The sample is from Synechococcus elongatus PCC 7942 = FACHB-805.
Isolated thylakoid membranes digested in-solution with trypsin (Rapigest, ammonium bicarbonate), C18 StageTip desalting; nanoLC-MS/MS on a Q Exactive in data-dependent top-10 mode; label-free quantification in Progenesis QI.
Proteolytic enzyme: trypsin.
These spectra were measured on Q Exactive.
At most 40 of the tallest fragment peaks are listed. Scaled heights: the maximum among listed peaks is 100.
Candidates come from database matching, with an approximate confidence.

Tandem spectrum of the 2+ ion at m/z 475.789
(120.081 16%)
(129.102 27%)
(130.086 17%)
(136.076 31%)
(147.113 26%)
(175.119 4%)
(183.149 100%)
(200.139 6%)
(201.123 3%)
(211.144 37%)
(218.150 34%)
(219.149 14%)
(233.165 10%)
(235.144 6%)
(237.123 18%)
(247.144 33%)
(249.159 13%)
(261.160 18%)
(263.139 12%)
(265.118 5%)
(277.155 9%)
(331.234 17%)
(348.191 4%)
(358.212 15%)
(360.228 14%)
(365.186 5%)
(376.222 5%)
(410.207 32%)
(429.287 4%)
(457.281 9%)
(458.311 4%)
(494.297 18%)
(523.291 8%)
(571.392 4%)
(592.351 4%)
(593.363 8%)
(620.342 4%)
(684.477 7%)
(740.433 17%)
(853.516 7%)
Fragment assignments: 120.081 -> Imm-F, 129.102 -> y1-H2O, 130.086 -> y1-NH3, 136.076 -> Imm-Y, 147.113 -> y1, 183.149 -> a2, 200.139 -> y2-H2O, 201.123 -> y2-NH3, 211.144 -> b2, 218.150 -> y2, 219.149 -> internal FV-CO, 233.165 -> internal LF-CO, 235.144 -> internal VY-CO, 247.144 -> internal FV, 249.159 -> internal YI-CO, 261.160 -> internal LF, 263.139 -> internal VY, 277.155 -> internal YI, 331.234 -> y3, 348.191 -> internal YIA, 358.212 -> b3, 360.228 -> internal LFV, 376.222 -> internal VYI, 410.207 -> internal FVY, 429.287 -> a4, 457.281 -> b4, 494.297 -> y4, 523.291 -> internal LFVY, 592.351 -> a5, 593.363 -> y5, 620.342 -> b5, 740.433 -> y6, 853.516 -> y7
Call: PLFVYIAK
Certainty: near certain
Chemical formula: C49H75N9O10; Calculated monoisotopic mass: 949.5637 Da; Intensity explained: 92%; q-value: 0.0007; Neutral mass: 949.563 Da; Stretches of unproven order: none